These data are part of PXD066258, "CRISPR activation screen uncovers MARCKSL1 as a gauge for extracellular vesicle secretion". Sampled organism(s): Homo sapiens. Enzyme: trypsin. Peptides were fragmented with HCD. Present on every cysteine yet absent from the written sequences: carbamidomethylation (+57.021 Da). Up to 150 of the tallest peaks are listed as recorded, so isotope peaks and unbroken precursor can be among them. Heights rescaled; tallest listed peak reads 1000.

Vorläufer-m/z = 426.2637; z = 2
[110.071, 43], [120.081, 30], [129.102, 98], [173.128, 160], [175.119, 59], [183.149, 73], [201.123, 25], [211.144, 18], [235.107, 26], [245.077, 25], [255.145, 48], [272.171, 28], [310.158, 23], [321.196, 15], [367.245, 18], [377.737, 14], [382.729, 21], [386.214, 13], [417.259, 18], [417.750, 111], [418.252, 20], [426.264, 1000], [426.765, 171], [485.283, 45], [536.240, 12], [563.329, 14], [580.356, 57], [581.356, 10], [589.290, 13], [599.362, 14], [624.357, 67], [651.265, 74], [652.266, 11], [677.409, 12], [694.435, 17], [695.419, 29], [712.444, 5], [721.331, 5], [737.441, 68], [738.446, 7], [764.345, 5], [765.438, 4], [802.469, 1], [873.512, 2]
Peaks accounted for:
mz,ion
426.264,precursor^2
426.765,precursor^2 iso1
417.750,precursor-NH3^2
183.149,a2
737.441,y6-NH3
624.357,y5-NH3
175.119,y1
580.356,b5
255.145,y2-NH3
485.283,y4
272.171,y2
418.252,precursor-NH3^2 iso1
211.144,b2
367.245,b3
417.259,precursor-H2O^2
321.196,y5^2
377.737,y6^2
563.329,b5-NH3
386.214,y3
677.409,b6
581.356,b5 iso1
738.446,y6-NH3 iso1
Rank 1: PIRVNPR
Chance of being right: 0.99
Competing matches: none
Precursor error: -1.0 ppm | Share of listed intensity explained: 75% | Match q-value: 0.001 | Organism: Homo sapiens | Precursor neutral mass: 850.513 Da